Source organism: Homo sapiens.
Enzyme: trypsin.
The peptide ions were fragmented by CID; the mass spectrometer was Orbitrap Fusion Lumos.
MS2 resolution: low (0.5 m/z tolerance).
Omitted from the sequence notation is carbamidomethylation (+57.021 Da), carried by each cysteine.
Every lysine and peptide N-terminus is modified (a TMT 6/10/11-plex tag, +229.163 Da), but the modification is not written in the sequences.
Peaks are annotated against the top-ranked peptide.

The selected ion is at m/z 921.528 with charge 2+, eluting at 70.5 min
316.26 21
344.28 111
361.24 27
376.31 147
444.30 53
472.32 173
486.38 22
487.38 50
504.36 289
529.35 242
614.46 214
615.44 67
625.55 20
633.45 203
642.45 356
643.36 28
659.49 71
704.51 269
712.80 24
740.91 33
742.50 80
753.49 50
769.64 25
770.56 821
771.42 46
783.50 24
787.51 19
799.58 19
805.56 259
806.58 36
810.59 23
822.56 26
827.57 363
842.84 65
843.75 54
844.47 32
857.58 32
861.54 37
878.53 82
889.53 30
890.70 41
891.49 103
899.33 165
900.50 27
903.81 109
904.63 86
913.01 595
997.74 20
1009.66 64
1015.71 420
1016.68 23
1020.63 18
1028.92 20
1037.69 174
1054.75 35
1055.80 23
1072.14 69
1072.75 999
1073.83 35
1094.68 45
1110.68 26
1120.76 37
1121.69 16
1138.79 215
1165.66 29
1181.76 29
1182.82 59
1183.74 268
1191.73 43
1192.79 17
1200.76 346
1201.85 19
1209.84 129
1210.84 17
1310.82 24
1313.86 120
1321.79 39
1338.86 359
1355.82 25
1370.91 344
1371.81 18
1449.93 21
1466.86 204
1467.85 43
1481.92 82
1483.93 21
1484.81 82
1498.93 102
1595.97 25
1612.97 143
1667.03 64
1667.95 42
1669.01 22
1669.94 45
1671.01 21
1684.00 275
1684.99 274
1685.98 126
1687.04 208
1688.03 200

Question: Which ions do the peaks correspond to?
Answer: y1 = 376.31, y2 = 504.36, y3 = 633.45, y4 = 704.51, y5 = 805.56, y7 = 1015.71, y8 = 1072.75, y9 = 1200.76, y10 = 1313.86, y11 = 1370.91, y12 = 1498.93, b1 = 344.28, b2 = 472.32, b3 = 529.35, b4 = 642.45, b5 = 770.56, b6 = 827.57, b8 = 1037.69, b9 = 1138.79, b10 = 1209.84, b11 = 1338.86, b12 = 1466.86, y2-H2O = 486.38, y2-NH3 = 487.38, y5-H2O = 787.51, y7-H2O = 997.74, y8-H2O = 1054.75, y9-H2O = 1182.82, y9-NH3 = 1183.74, y12-NH3 = 1481.92, b4-NH3 = 625.55, b5-NH3 = 753.49, b6-NH3 = 810.59, b8-NH3 = 1020.63, b9-H2O = 1120.76, b10-H2O = 1191.73, b11-NH3 = 1321.79, b12-NH3 = 1449.93, a1 = 316.26, a2 = 444.30, a4 = 614.46, a5 = 742.50, a8 = 1009.66, a10 = 1181.76, a11 = 1310.82, precursor-H2O++ = 913.01, b4 iso1 = 643.36, b5 iso1 = 771.42, y5 iso1 = 806.58, y7 iso1 = 1016.68, y8-H2O iso1 = 1055.80, y8 iso1 = 1073.83, y9 iso1 = 1201.85, b10 iso1 = 1210.84, y11 iso1 = 1371.81, b12 iso1 = 1467.85

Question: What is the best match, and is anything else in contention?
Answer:
  NQGLQGPLTAEQK (0.99)